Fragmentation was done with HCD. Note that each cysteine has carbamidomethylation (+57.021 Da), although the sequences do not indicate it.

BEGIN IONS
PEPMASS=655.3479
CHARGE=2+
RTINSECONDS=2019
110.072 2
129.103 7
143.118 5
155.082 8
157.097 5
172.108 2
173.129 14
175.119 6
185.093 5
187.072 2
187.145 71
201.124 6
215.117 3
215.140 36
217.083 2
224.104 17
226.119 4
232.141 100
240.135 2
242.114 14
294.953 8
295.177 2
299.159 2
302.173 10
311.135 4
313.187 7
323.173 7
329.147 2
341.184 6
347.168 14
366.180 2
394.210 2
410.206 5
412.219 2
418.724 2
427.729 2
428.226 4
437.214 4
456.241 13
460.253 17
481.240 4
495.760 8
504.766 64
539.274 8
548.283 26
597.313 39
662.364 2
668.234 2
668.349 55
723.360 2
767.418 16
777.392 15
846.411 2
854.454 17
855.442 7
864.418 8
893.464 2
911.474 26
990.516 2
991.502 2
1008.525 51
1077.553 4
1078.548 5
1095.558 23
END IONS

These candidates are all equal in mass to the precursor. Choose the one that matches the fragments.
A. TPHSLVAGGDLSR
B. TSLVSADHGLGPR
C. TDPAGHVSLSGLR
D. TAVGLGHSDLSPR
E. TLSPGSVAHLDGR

Answer: E, TLSPGSVAHLDGR. The matched b and y ions number 1 for A, 4 for B, 2 for C, 1 for D and 17 for E.

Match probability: 99%
Peak annotations: y1 at 175.119, y2 at 232.141, y3 at 347.168, y4 at 460.253, y5 at 597.313, y6 at 668.349, y7 at 767.418, y8 at 854.454, y8(2+) at 427.729, y9 at 911.474, y10 at 1008.525, y10(2+) at 504.766, y11 at 1095.558, y11(2+) at 548.283, b2 at 215.140, b3 at 302.173, b11 at 1078.548, y2-NH3 at 215.117, y8-H2O(2+) at 418.724, y9-H2O at 893.464, y10-H2O at 990.516, y10-NH3 at 991.502, y10-H2O(2+) at 495.760, y11-H2O at 1077.553, y11-H2O(2+) at 539.274, a2 at 187.145, int(PG) at 155.082, int(SP-CO) at 157.097, int(LS-CO) at 173.129, int(SP) at 185.093, int(LS) at 201.124, int(SPG-H2O) at 224.104, int(SPG) at 242.114, int(SPGS) at 329.147, int(PGSV) at 341.184, int(HLD) at 366.180, int(PGSVA) at 412.219, int(AHLD) at 437.214, H immonium at 110.072